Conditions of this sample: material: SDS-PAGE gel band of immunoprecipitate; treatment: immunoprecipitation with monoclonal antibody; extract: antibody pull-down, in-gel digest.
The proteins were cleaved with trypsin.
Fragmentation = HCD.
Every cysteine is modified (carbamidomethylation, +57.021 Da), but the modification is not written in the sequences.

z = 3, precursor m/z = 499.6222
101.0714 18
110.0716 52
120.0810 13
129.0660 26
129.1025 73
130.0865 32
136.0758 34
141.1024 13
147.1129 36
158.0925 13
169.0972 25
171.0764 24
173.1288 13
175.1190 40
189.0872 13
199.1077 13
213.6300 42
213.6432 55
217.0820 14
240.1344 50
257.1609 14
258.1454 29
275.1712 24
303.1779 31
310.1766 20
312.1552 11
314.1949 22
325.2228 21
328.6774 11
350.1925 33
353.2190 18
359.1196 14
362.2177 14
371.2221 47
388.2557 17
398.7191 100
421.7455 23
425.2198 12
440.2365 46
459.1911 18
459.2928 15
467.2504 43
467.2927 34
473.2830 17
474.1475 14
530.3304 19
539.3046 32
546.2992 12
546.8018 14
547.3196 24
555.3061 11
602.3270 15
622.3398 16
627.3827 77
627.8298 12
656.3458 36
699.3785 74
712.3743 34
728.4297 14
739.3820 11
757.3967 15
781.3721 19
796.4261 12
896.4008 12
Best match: QRGKGEITPAAIQK
Estimated confidence: 99%
Chemical formula: C64H113N21O20; Precursor mass error: -1.5 ppm; Backbone bonds with an ion: 8 of 13; Protein: Protein SSXT (SS18, Q15532); Position in protein: 10-23; Measured neutral mass: 1495.845 Da; Order not shown by the fragments: Q1-E6
Fragment ions: 627.3827 [y6], 129.1025 [y1-H2O], 240.1344 [internal-PAA], 147.1129 [y1], 656.3458 [b6], 130.0865 [y1-NH3], 258.1454 [y2-NH3], 275.1712 [y2], 314.1949 [y6++], 530.3304 [y5], 101.0714 [a1], 353.2190 [internal-PAAI], 388.2557 [y3], 459.2928 [y4], 257.1609 [y2-H2O], 728.4297 [y7], 546.8018 [b11-H2O++ M+1], 546.2992 [b11-H2O++], 328.6774 [b6++], 555.3061 [b11++]